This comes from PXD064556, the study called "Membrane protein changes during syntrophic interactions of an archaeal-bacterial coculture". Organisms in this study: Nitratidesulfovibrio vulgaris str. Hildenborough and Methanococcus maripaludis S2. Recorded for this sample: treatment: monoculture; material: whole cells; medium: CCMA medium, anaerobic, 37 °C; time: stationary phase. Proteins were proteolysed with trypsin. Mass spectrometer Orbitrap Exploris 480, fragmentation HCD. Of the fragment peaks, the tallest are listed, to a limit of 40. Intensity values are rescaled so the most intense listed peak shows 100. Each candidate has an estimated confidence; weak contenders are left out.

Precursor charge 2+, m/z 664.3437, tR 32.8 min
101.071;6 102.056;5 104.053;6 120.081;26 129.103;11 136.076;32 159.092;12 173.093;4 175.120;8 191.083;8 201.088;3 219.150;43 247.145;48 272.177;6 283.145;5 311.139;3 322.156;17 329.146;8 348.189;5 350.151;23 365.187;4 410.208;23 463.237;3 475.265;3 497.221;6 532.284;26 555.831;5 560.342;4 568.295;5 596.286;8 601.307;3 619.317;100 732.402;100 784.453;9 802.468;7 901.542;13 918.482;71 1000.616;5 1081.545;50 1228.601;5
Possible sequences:
* VFYWISGSNVR: 0.99
Modified residues: none; Chemical formula: C63H90N16O16; Theoretical neutral mass: 1326.6721 Da; Mass error: +0.6 ppm; Cleavages seen: 7 of 10; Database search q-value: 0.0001; Protein: Ferredoxin (MMP1358, Q6LXJ2); Taxon: Methanococcus maripaludis; Measured neutral mass: 1326.673 Da; Order taken from the database: V1-F2, S8-V10
Fragment assignments:
101.071;6(none) 102.056;5(none) 104.053;6(none) 120.081;26(immonium F) 129.103;11(none) 136.076;32(immonium Y) 159.092;12(immonium W) 173.093;4(none) 175.120;8(y1) 191.083;8(none) 201.088;3(none) 219.150;43(a2) 247.145;48(b2) 272.177;6(none) 283.145;5(int FY-CO) 311.139;3(int FY) 322.156;17(int YW-CO) 329.146;8(none) 348.189;5(none) 350.151;23(int YW) 365.187;4(none) 410.208;23(b3) 463.237;3(int YWI) 475.265;3(y4) 497.221;6(int FYW) 532.284;26(y5) 555.831;5(none) 560.342;4(none) 568.295;5(a4) 596.286;8(b4) 601.307;3(y6-H2O) 619.317;100(y6) 732.402;100(y7) 784.453;9(none) 802.468;7(none) 901.542;13(none) 918.482;71(y8) 1000.616;5(none) 1081.545;50(y9) 1228.601;5(none)
Probable co-eluting peptide: AEQVVEILVSGGK, charge 2, m/z 664.88; its peaks: b2 201.088, b3 329.146, y4 348.189, y6 560.342, y8 802.468, y9 901.542